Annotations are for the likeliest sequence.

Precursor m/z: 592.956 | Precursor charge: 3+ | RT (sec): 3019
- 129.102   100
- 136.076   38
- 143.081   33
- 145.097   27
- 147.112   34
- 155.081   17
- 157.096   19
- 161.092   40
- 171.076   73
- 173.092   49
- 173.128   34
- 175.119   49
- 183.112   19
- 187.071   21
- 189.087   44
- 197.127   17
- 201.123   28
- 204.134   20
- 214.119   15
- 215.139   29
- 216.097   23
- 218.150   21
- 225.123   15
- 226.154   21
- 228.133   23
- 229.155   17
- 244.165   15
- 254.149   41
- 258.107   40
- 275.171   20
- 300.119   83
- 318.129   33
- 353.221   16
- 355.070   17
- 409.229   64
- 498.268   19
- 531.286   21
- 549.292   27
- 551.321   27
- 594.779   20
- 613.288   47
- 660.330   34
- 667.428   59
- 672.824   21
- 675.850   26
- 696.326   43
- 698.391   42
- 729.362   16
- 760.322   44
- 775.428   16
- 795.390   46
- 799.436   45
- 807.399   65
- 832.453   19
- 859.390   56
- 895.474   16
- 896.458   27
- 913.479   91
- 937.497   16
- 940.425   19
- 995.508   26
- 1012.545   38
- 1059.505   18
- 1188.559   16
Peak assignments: 147.112 -> y1 +K, 204.134 -> y2 +G, 275.171 -> y3 +A, 531.286 -> y5 +QQ, 660.330 -> y6 +E, 807.399 -> y7 +F, 187.071 -> b2 +AD, 258.107 -> b3 +A, 129.102 -> y1-H2O
ID: ADALQQGASQFEQQAGK - probable, 90%
Chemical formula: C74H117N23O28
Share of listed intensity explained: 17%
Cleavages seen: 8 of 16
Measured neutral mass: 1775.846 Da
Residues whose order the peaks leave open: A1-D2, L4-Q10

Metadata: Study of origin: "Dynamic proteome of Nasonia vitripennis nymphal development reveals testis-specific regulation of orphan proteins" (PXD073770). Sample from Nasonia vitripennis. Enzyme: trypsin. MS used: Q Exactive HF.